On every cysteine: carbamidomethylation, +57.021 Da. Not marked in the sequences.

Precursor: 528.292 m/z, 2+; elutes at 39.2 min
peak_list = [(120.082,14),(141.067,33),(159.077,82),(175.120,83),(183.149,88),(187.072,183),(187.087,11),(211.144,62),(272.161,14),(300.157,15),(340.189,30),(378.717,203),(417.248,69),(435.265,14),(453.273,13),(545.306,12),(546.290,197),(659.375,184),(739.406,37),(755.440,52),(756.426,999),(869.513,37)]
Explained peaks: 175.120 [y1], 417.248 [y3], 546.290 [y4], 659.375 [y5], 756.426 [y6], 378.717 [y6^2+], 869.513 [y7], 187.072 [b2], 300.157 [b3], 739.406 [y6-NH3], 159.077 [a2], 272.161 [a3], 183.149 [internal-IP-CO], 211.144 [internal-IP], 340.189 [internal-EIP], 453.273 [internal-EIPL]
Proposed sequence: GEIPLELQ[Deamidated]R
Certainty: firm
Modifications: deamidation on Q8 | Calculated mass: 1054.5659 Da | Matched intensity: 94% | Protein match: UBX domain-containing protein 2B (UBXN2B, Q14CS0) | Species: Homo sapiens | Order not shown by the fragments: G1-E2, L7-Q8

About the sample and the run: This one is from Homo sapiens. Digestion was done with trypsin. The fragmentation method was HCD.